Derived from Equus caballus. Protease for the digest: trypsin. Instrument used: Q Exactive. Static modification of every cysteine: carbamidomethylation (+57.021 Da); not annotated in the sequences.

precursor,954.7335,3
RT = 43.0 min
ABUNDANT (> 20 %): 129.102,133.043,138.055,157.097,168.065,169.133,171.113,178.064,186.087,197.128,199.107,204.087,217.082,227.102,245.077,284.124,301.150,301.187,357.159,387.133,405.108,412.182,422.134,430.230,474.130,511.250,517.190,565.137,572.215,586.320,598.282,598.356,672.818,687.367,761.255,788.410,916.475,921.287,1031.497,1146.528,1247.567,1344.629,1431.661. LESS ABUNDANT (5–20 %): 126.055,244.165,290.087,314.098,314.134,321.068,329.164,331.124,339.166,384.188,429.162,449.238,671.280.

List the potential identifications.
DECCPVCPEGQVSPTDDQTTGVEGPK
Certainty: firm

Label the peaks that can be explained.
y(2) at 244.165, y(3) at 301.187, y(4) at 430.230, y(6) at 586.320, y(7) at 687.367, y(8) at 788.410, y(9) at 916.475, y(10) at 1031.497, y(11) at 1146.528, y(12) at 1247.567, y(13) at 1344.629, y(13) 2+ at 672.818, y(14) at 1431.661, b(2) at 245.077, b(3) at 405.108, b(4) at 565.137, b(6) at 761.255, b(7) at 921.287, y(1)-H2O at 129.102, a(2) at 217.082, GV internal at 157.097, PV-CO internal at 169.133, PT-CO internal at 171.113, GQ internal at 186.087, PV internal at 197.128, PT internal at 199.107, PE internal at 227.102, PEG internal at 284.124, PTD internal at 314.134, CC internal at 321.068, CPV internal at 357.159, CPE internal at 387.133, PEGQ internal at 412.182, PTDD internal at 429.162, PEGQV internal at 511.250, CCPV internal at 517.190, PEGQVS internal at 598.282, imm(C(cam)) at 133.043

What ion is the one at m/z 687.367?
m/z 687.367: y(7), the last 7 residues (TGVEGPK), charge 1+.

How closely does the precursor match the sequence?
Against the calculated m/z of 954.7336, the error is -0.1 ppm.